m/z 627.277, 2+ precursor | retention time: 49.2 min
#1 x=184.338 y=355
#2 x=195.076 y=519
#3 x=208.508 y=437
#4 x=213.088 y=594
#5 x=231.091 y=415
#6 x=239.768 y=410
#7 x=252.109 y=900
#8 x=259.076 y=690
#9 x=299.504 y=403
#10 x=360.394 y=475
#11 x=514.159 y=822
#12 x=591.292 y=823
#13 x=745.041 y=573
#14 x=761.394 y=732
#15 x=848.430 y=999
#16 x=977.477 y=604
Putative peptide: EM[Oxidation]ESGLMNAQK
Conf.: high, 90%
Elemental formula: C49H84N14O20S2
Calculated monoisotopic mass: 1252.5428 Da
Share of listed intensity explained: 46%
Bond coverage: 4 of 10
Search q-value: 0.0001
Source protein: PhoH-like protein (CT1259, Q8KCZ8)
Annotation: 591.292 y5, 761.394 y7, 848.430 y8, 977.477 y9, 213.088 b2-CH4SO, 259.076 b2-H2O

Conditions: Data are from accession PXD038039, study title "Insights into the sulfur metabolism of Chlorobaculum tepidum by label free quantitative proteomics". The material is from Chlorobaculum tepidum TLS. Sample details: material: whole cell lysate; time: 20 hours post incubation. The protease used was trypsin. Fragmentation method: HCD.